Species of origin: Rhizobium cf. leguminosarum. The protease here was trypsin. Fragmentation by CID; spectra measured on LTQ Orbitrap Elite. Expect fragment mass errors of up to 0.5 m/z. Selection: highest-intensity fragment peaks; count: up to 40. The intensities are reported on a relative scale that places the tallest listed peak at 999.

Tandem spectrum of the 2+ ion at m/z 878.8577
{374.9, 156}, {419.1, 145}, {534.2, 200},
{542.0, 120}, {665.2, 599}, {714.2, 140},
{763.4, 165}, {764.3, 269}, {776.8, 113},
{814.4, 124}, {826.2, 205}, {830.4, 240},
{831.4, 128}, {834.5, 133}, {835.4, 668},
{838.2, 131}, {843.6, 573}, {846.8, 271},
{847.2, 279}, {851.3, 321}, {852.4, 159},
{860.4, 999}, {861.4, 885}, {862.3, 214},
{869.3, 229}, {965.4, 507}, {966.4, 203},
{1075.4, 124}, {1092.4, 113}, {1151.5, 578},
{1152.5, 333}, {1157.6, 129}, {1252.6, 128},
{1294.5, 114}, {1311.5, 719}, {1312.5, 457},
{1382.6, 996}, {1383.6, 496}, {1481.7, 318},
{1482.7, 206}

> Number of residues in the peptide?
Number of residues: 15.

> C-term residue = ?
Arginine, i.e. R.

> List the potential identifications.
1. M[Oxidation]GAVAC[Carbamidomethyl]WNSVMDEDR: 99%

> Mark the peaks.
1382.6 y(11), 1311.5 y(10), 665.2 y(5), 1151.5 y(9), 965.4 y(8), 1383.6 y(11) 13C, 1312.5 y(10) 13C, 1152.5 y(9) 13C, 851.3 y(7), 1481.7 y(12), 764.3 y(6), 1482.7 y(12) 13C, 966.4 y(8) 13C, 534.2 y(4), 852.4 y(7) 13C, 419.1 y(3), 1075.4 b(10)-NH3, 1294.5 y(10)-NH3, 1092.4 b(10), 776.8 y(13) 2+